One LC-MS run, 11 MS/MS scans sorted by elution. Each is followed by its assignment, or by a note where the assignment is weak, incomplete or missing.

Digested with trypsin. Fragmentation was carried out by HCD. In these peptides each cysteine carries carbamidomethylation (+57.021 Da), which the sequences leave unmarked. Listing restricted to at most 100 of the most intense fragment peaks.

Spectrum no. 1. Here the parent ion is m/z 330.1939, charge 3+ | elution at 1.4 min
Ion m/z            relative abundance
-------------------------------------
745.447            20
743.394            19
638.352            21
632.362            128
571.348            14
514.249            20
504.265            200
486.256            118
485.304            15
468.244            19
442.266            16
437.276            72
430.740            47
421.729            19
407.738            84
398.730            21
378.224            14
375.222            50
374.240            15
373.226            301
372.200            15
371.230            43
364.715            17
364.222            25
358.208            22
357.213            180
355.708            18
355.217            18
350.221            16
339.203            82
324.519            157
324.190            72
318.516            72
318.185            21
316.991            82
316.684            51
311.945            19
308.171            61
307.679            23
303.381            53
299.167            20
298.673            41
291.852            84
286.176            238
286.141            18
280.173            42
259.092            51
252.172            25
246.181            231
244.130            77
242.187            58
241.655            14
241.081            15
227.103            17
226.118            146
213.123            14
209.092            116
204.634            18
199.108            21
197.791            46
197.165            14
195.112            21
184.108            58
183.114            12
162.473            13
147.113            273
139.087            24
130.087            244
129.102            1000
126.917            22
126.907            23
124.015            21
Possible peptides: {"KDLEKEVK": 0.50, "KDIEKEVK": 0.50}
Leucine and isoleucine cannot be told apart here.
Peak assignments (best match):
147.113 → y1
246.181 → y2
375.222 → y3
632.362 → y5
316.684 → y5^2
745.447 → y6
373.226 → y6^2
430.740 → y7^2
244.130 → b2
357.213 → b3
486.256 → b4
307.679 → b5^2
743.394 → b6
372.200 → b6^2
129.102 → y1-H2O
130.087 → y1-NH3
485.304 → y4-H2O
308.171 → y5-NH3^2
364.222 → y6-H2O^2
364.715 → y6-NH3^2
226.118 → b2-H2O
227.103 → b2-NH3
339.203 → b3-H2O
468.244 → b4-H2O
298.673 → b5-H2O^2
299.167 → b5-NH3^2
324.190 → prec-H2O^3
324.519 → prec-NH3^3
371.230 → int(LEK)

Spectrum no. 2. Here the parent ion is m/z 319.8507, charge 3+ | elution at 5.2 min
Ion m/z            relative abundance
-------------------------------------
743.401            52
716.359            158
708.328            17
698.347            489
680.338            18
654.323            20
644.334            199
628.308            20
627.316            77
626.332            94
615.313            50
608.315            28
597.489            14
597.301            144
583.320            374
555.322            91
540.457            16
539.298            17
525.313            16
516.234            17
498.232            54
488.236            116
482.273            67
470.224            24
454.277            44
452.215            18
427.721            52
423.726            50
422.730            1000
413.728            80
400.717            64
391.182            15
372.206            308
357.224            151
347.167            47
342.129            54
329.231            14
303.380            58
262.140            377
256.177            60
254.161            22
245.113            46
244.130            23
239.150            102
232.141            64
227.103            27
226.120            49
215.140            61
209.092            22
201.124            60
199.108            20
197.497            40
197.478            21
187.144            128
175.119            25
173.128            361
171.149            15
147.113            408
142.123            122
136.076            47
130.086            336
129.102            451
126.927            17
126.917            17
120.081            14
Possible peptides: {"ITVRPEDK": 0.99}
Intensity explained: 67%
Order not shown by the fragments: none
Peak assignments:
147.113 → y1
262.140 → y2
391.182 → y3
488.236 → y4
644.334 → y5
743.401 → y6
372.206 → y6^2
422.730 → y7^2
215.140 → b2
129.102 → y1-H2O
130.086 → y1-NH3
244.130 → y2-H2O
245.113 → y2-NH3
470.224 → y4-H2O
626.332 → y5-H2O
627.316 → y5-NH3
413.728 → y7-H2O^2
187.144 → a2
173.128 → int(TV-CO)
199.108 → int(PE-CO)
201.124 → int(TV)
209.092 → int(PE-H2O)
227.103 → int(PE)
254.161 → int(RP)
256.177 → int(VR)
342.129 → int(PED)
357.224 → int(TVR)
454.277 → int(TVRP)
482.273 → int(VRPE)
498.232 → int(RPED)

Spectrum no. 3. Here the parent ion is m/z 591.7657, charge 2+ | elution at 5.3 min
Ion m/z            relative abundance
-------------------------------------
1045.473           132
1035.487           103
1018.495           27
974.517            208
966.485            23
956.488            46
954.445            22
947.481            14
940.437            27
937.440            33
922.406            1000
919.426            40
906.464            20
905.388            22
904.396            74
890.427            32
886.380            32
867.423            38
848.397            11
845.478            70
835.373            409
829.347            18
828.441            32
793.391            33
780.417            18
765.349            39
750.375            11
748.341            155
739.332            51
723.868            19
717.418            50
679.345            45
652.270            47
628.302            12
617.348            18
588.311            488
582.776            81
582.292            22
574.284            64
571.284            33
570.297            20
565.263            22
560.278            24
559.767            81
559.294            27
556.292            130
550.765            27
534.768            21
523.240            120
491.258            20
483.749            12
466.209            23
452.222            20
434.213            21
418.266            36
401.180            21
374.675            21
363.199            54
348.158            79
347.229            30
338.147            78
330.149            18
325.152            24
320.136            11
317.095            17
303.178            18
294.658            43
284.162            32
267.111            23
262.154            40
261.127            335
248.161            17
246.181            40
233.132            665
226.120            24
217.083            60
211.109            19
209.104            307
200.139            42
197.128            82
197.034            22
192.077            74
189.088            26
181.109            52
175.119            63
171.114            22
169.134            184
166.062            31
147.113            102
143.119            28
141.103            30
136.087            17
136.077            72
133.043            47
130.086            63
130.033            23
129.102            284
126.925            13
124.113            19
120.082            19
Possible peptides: {"M[+15.9949]LSSCPQTSR": 0.99}
Intensity explained: 52%
Order not shown by the fragments: none
Peak assignments:
175.119 → y1
262.154 → y2
363.199 → y3
491.258 → y4
588.311 → y5
294.658 → y5^2
748.341 → y6
374.675 → y6^2
835.373 → y7
922.406 → y8
1035.487 → y9
261.127 → b2
348.158 → b3
570.297 → y5-H2O
571.284 → y5-NH3
904.396 → y8-H2O
197.128 → b2-CH4SO
284.162 → b3-CH4SO
330.149 → b3-H2O
233.132 → a2
559.767 → prec-CH4SO^2
189.088 → int(TS)
226.120 → int(PQ)
133.043 → immonium C(cam)

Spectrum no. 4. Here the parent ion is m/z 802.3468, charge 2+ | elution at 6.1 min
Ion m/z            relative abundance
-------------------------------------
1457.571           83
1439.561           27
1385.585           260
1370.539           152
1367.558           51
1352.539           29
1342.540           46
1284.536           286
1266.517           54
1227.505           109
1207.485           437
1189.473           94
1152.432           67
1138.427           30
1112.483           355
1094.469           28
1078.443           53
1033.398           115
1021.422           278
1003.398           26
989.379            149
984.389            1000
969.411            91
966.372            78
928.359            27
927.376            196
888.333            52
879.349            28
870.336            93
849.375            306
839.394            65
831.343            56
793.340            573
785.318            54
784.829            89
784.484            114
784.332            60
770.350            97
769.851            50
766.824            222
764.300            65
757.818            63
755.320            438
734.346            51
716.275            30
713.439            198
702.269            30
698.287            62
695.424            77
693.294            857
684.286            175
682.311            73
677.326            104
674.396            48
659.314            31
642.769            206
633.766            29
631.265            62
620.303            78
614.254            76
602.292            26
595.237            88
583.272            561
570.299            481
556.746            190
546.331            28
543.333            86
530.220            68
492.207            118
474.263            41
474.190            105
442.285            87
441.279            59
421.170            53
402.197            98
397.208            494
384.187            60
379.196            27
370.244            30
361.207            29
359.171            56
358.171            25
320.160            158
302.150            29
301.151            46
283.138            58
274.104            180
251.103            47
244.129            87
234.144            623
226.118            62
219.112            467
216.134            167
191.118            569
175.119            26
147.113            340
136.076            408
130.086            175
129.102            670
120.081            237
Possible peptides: {"AFTGDKGGDGDGEYSK": 0.99}
Intensity explained: 80%
Order not shown by the fragments: G10-D11
Peak assignments:
147.113 → y1
234.144 → y2
397.208 → y3
583.272 → y5
755.320 → y7
927.376 → y9
984.389 → y10
1112.483 → y11
556.746 → y11^2
1227.505 → y12
614.254 → y12^2
1284.536 → y13
642.769 → y13^2
1385.585 → y14
693.294 → y14^2
766.824 → y15^2
219.112 → b2
320.160 → b3
492.207 → b5
620.303 → b6
677.326 → b7
734.346 → b8
849.375 → b9
1021.422 → b11
1078.443 → b12
1207.485 → b13
1370.539 → b14
1457.571 → b15
129.102 → y1-H2O
130.086 → y1-NH3
216.134 → y2-H2O
379.196 → y3-H2O
966.372 → y10-H2O
1094.469 → y11-H2O
1266.517 → y13-H2O
633.766 → y13-H2O^2
1367.558 → y14-H2O
684.286 → y14-H2O^2
757.818 → y15-H2O^2
302.150 → b3-H2O
359.171 → b4-H2O
602.292 → b6-H2O
659.314 → b7-H2O
1189.473 → b13-H2O
595.237 → b13-H2O^2
1352.539 → b14-H2O
1439.561 → b15-H2O
191.118 → a2
793.340 → prec-H2O^2
244.129 → int(DK)
251.103 → int(YS)
274.104 → int(TGD)
301.151 → int(GDK)
358.171 → int(GDKG)
402.197 → int(TGDK)
421.170 → int(FTGD)
120.081 → immonium F
136.076 → immonium Y

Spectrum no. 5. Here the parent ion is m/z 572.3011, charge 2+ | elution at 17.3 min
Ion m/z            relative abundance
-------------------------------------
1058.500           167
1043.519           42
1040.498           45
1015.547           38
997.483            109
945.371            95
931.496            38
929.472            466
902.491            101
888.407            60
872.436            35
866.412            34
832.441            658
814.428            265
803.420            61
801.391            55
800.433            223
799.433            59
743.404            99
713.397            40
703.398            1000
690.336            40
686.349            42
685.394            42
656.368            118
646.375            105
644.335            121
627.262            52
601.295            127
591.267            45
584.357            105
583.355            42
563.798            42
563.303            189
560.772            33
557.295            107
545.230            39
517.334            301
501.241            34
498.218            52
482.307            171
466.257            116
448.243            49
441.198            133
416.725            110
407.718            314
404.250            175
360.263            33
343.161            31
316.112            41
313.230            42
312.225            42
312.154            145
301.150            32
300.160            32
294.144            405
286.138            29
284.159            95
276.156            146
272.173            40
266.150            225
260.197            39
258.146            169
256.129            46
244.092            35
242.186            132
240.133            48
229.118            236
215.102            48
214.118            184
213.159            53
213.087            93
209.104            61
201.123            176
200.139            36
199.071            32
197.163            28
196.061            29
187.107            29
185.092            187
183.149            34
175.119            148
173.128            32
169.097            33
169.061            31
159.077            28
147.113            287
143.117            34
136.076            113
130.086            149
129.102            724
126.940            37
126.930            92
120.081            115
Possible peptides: {"[-17.0265]-QTVEGELKEK": 0.99}
Intensity explained: 58%
Order not shown by the fragments: Q1-T2
Peak assignments:
147.113 → y1
276.156 → y2
404.250 → y3
517.334 → y4
646.375 → y5
703.398 → y6
832.441 → y7
416.725 → y7^2
466.257 → y8^2
213.087 → b2
312.154 → b3
441.198 → b4
498.218 → b5
627.262 → b6
997.483 → b9
129.102 → y1-H2O
130.086 → y1-NH3
258.146 → y2-H2O
685.394 → y6-H2O
814.428 → y7-H2O
407.718 → y7-H2O^2
196.061 → b2-NH3
294.144 → b3-H2O
185.092 → a2
284.159 → a3
173.128 → int(TV-CO)
201.123 → int(TV)
229.118 → int(VE)
242.186 → int(LK)
286.138 → int(VEG)
316.112 → int(EGE)

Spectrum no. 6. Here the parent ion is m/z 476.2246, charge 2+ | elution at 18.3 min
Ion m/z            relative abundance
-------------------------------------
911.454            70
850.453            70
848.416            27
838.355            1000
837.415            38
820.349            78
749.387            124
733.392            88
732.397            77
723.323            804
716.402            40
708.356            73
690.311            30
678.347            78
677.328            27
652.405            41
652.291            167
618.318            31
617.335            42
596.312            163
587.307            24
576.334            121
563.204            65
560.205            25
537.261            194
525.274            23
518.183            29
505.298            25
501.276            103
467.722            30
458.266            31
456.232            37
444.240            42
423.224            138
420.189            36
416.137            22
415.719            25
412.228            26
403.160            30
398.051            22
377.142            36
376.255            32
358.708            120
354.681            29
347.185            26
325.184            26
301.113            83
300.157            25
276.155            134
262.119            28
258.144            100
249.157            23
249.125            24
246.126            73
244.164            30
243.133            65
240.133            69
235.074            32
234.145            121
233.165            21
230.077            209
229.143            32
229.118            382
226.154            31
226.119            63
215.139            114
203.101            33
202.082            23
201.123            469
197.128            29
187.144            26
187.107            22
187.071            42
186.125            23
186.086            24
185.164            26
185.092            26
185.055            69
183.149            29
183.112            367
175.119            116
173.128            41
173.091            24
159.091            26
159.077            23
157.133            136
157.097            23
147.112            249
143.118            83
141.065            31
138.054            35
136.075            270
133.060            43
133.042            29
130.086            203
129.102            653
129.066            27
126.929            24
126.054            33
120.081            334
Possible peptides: {"LDADNFEK": 0.99}
Intensity explained: 56%
Order not shown by the fragments: none
Peak assignments:
147.112 → y1
276.155 → y2
423.224 → y3
537.261 → y4
652.291 → y5
723.323 → y6
838.355 → y7
229.118 → b2
300.157 → b3
129.102 → y1-H2O
130.086 → y1-NH3
258.144 → y2-H2O
820.349 → y7-H2O
201.123 → a2
159.077 → int(DA-CO)
187.071 → int(DA)
202.082 → int(DN-CO)
230.077 → int(DN)
262.119 → int(NF)
301.113 → int(ADN)
377.142 → int(DNF)
416.137 → int(DADN)
120.081 → immonium F

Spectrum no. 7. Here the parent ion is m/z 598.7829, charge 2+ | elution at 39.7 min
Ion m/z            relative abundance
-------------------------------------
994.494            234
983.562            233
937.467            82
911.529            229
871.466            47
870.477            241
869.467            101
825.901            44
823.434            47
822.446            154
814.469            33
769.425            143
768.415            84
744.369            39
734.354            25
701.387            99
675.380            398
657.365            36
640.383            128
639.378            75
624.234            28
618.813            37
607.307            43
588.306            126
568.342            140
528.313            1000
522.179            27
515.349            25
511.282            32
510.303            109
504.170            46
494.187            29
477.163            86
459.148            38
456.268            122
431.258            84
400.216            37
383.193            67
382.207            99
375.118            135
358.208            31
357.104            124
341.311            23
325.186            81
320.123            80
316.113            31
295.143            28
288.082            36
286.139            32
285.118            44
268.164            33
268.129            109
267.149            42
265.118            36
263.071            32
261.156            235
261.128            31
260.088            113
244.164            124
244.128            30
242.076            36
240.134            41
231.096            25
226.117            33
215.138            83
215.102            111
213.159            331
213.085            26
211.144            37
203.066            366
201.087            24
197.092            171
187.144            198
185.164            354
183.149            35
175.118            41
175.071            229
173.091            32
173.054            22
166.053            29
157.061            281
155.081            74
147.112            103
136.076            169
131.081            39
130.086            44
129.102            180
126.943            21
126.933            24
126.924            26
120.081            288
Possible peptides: {"SDGDFFPGINK": 0.99}
Intensity explained: 44%
Order not shown by the fragments: S1-D2, G8-I9
Peak assignments:
147.112 → y1
261.156 → y2
431.258 → y4
528.313 → y5
675.380 → y6
822.446 → y7
937.467 → y8
994.494 → y9
203.066 → b2
260.088 → b3
375.118 → b4
522.179 → b5
129.102 → y1-H2O
130.086 → y1-NH3
244.128 → y2-NH3
511.282 → y5-NH3
242.076 → b3-H2O
357.104 → b4-H2O
504.170 → b5-H2O
175.071 → a2
494.187 → a5
268.164 → int(PGI)
288.082 → int(DGD)
320.123 → int(GDF)
382.207 → int(PGIN)
120.081 → immonium F

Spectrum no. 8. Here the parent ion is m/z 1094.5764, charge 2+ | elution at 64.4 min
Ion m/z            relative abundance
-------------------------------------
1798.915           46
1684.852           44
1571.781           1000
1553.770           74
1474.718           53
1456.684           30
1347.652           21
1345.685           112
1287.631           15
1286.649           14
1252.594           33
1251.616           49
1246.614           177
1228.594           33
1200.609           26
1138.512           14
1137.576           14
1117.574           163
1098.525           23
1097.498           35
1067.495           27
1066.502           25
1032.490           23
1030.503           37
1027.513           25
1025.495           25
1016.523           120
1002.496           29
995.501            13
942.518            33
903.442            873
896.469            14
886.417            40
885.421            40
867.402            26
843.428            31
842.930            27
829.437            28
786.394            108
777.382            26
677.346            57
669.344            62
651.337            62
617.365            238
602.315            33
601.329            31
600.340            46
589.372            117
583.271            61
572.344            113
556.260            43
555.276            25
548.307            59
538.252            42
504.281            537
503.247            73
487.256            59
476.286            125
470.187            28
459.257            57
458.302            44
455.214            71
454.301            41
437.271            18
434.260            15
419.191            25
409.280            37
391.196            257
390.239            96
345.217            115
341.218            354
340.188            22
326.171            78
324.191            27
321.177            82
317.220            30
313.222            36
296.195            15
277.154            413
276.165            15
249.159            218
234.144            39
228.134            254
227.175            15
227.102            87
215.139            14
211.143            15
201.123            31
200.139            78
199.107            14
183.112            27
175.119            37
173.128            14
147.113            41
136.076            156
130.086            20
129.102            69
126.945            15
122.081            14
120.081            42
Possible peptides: {"IYINLPEVETLPEENISSK": 0.99}
Intensity explained: 82%
Order not shown by the fragments: I1-Y2, P12-E13
Peak assignments:
147.113 → y1
234.144 → y2
321.177 → y3
434.260 → y4
548.307 → y5
677.346 → y6
903.442 → y8
1016.523 → y9
1117.574 → y10
1246.614 → y11
1345.685 → y12
1474.718 → y13
1571.781 → y14
786.394 → y14^2
1684.852 → y15
842.930 → y15^2
1798.915 → y16
277.154 → b2
390.239 → b3
504.281 → b4
617.365 → b5
942.518 → b8
129.102 → y1-H2O
130.086 → y1-NH3
885.421 → y8-H2O
886.417 → y8-NH3
1228.594 → y11-H2O
1553.770 → y14-H2O
777.382 → y14-H2O^2
487.256 → b4-NH3
600.340 → b5-NH3
249.159 → a2
476.286 → a4
589.372 → a5
173.128 → int(IS-CO)
183.112 → int(IS-H2O)
199.107 → int(PE-CO)
200.139 → int(IN-CO)
201.123 → int(IS)
211.143 → int(LP)
215.139 → int(TL)
227.102 → int(PE)
228.134 → int(IN)
326.171 → int(PEV)
340.188 → int(LPE)
341.218 → int(INL)
391.196 → int(YIN)
455.214 → int(PEVE)
470.187 → int(PEEN)
556.260 → int(PEVET)
583.271 → int(PEENI)
669.344 → int(PEVETL)
136.076 → immonium Y
843.428 → y15^2 isotope

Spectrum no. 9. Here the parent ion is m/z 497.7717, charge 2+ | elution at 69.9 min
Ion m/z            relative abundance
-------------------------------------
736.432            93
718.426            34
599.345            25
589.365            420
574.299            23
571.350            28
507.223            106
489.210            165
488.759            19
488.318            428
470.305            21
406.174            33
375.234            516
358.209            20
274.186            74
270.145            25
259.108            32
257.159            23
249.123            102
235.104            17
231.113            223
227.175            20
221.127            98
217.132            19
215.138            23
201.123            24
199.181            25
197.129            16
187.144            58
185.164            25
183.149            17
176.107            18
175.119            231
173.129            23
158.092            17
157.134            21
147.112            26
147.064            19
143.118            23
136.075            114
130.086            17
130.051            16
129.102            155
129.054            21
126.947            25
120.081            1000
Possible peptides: {"[-17.0265]-QFFTLTVR": 0.99}
Intensity explained: 85%
Order not shown by the fragments: Q1-F2
Peak assignments:
175.119 → y1
274.186 → y2
375.234 → y3
488.318 → y4
589.365 → y5
736.432 → y6
259.108 → b2
406.174 → b3
507.223 → b4
158.092 → y1-NH3
257.159 → y2-NH3
358.209 → y3-NH3
470.305 → y4-H2O
571.350 → y5-H2O
718.426 → y6-H2O
489.210 → b4-H2O
231.113 → a2
173.129 → int(TV-CO)
187.144 → int(TL-CO)
197.129 → int(TL-H2O)
201.123 → int(TV)
215.138 → int(TL)
221.127 → int(FT-CO)
249.123 → int(FT)
120.081 → immonium F

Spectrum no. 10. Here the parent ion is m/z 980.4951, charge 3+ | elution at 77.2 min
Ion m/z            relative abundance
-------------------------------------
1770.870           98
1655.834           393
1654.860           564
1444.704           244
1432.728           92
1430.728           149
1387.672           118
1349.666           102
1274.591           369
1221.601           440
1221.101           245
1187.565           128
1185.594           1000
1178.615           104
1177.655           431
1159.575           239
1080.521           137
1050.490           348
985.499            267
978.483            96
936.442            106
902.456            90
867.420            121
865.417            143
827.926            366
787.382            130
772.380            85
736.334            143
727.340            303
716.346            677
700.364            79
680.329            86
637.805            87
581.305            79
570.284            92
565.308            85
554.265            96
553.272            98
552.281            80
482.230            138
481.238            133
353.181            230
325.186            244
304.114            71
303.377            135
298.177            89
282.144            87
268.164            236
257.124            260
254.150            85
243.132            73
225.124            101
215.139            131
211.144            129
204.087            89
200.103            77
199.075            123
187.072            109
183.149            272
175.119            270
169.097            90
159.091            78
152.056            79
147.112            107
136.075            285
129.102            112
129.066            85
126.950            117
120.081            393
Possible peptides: {"ELGAQAPLGFWDPLGLSSDGDLYSFKR": 0.99}
Intensity explained: 58%
Order not shown by the fragments: E1-L2, G3-Q5, P7-L8, G9-F10, W11-D12, P13-L14, S18-D19, G20-L22, Y23-K26
Peak assignments:
175.119 → y1
700.364 → y5
985.499 → y8
1187.565 → y10
1274.591 → y11
637.805 → y11^2
1387.672 → y12
1444.704 → y13
1654.860 → y15
827.926 → y15^2
978.483 → y17^2
1080.521 → y19^2
1185.594 → y21^2
1221.101 → y22^2
243.132 → b2
570.284 → b6
225.124 → b2-H2O
282.144 → b3-H2O
353.181 → b4-H2O
481.238 → b5-H2O
482.230 → b5-NH3
552.281 → b6-H2O
553.272 → b6-NH3
215.139 → a2
129.066 → int(GA)
169.097 → int(AP)
183.149 → int(PL-CO)
200.103 → int(AQ)
211.144 → int(PL)
257.124 → int(GAQ)
268.164 → int(PLG)
120.081 → immonium F
136.075 → immonium Y
159.091 → immonium W
1221.601 → y22^2 isotope

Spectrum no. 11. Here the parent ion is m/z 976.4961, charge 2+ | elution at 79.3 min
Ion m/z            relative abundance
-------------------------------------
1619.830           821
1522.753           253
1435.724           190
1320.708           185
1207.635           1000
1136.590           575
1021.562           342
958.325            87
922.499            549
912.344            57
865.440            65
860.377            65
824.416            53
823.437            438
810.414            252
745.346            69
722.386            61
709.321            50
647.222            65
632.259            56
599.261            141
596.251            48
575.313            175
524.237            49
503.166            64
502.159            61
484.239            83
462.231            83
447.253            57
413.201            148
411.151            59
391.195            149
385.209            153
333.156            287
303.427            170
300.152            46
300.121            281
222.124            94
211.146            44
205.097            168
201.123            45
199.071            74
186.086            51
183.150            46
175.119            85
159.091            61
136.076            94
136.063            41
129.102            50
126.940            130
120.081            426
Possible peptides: {"FGQPSDIADVVTFLASER": 0.99}
Intensity explained: 81%
Order not shown by the fragments: F1-G2, S16-E17
Peak assignments:
175.119 → y1
391.195 → y3
462.231 → y4
575.313 → y5
722.386 → y6
823.437 → y7
922.499 → y8
1021.562 → y9
1136.590 → y10
1207.635 → y11
1320.708 → y12
1435.724 → y13
1522.753 → y14
1619.830 → y15
810.414 → y15^2
205.097 → b2
333.156 → b3
632.259 → b6
745.346 → b7
865.440 → y16-H2O^2
186.086 → int(GQ)
201.123 → int(VT)
300.121 → int(PSD)
300.152 → int(DIA)
385.209 → int(ADVV)
413.201 → int(PSDI)
484.239 → int(PSDIA)
120.081 → immonium F